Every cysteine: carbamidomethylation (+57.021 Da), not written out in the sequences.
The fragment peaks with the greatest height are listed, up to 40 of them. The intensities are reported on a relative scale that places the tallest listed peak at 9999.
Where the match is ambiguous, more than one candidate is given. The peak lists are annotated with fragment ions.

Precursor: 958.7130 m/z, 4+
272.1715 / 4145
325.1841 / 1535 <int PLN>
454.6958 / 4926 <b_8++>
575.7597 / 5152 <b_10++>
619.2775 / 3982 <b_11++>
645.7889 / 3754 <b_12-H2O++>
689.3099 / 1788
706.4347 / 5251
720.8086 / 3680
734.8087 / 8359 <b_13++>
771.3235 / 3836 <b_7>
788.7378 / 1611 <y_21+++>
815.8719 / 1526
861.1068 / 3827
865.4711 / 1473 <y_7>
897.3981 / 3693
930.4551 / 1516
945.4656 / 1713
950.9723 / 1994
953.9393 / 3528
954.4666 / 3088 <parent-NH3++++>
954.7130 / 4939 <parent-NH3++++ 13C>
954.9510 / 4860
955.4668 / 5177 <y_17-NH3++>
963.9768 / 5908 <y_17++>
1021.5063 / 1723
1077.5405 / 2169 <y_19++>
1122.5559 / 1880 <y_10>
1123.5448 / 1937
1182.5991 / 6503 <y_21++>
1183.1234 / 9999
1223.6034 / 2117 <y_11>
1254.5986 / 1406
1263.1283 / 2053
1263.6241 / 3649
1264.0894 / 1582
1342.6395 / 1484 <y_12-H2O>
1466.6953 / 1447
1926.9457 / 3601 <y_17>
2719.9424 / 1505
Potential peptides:
1. DREGPTDHLESACPLNLPLQNNHTAADMYLSPVR	0.90
Mods: only the fixed ones
Calculated mass: 3830.8105 Da
Mass error: +3.2 ppm
Cleavages seen: 10 of 33
Protein's organism: Homo sapiens
Precursor neutral mass: 3830.823 Da

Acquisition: Sample origin: Homo sapiens. Sample details: material: peripheral blood mononuclear cell nuclear extract; treatment: none (nuclear proteome); extract: nuclear extract, FASP digest; method: label-free, SAX fractionation; fraction: SAX pH 5. Cleavage enzyme: trypsin. Method used for fragmentation: HCD.